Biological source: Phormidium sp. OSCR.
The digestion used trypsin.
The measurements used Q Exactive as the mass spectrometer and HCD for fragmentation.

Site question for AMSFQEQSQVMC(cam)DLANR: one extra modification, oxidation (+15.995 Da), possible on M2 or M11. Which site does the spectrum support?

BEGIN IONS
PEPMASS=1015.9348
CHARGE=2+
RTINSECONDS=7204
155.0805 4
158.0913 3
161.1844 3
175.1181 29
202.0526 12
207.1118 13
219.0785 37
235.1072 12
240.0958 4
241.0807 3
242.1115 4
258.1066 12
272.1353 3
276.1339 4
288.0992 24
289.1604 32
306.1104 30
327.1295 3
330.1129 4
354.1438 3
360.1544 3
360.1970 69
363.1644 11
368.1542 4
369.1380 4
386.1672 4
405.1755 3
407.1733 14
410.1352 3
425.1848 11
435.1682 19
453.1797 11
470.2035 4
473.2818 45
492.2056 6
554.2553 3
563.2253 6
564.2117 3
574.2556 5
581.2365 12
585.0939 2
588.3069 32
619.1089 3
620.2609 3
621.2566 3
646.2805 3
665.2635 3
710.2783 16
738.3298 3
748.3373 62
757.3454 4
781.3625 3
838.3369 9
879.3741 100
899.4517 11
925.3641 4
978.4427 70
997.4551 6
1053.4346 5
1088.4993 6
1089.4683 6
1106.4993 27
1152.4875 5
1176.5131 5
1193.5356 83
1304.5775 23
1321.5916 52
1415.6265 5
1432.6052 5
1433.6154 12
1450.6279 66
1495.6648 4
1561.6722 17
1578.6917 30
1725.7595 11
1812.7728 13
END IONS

The evidence from y7 at 879.3741, y8 at 978.4427 and y10 at 1193.5356 fits M2 and not M11. M2 bears the modification, and the peptide is AM(ox)SFQEQSQVMC(cam)DLANR.

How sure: probable, 90%
Marked peaks: y7 (879.3741), y10 (1193.5356), y8 (978.4427), y3 (360.1970), y12 (1450.6279), y6 (748.3373), y11 (1321.5916), y4 (473.2818), b2 (219.0785), y2 (289.1604), y5 (588.3069), b3 (306.1104), y13 (1578.6917), y1 (175.1181), y9 (1106.4993), b3-H2O (288.0992), b4-H2O (435.1682), y13-NH3 (1561.6722), b6 (710.2783), internal SF-CO (207.1118), internal QE (258.1066), b5 (581.2365), y12-NH3 (1433.6154), internal SF (235.1072), internal SFQ (363.1644), y14 (1725.7595), a4 (425.1848), b4 (453.1797), b7 (838.3369), b5-H2O (563.2253), y9-NH3 (1089.4683), internal SFQE (492.2056), y9-H2O (1088.4993), b9 (1053.4346), y10-NH3 (1176.5131), b10 (1152.4875), internal FQ (276.1339), internal QEQ (386.1672), internal QE-H2O (240.0958), internal QEQ-H2O (368.1542), b2-CH4SO (155.0805), b3-CH4SO (242.1115), b8 (925.3641), y2-NH3 (272.1353), b5-NH3 (564.2117), b6-CH4SO (646.2805), y1-NH3 (158.0913), internal FQE (405.1755)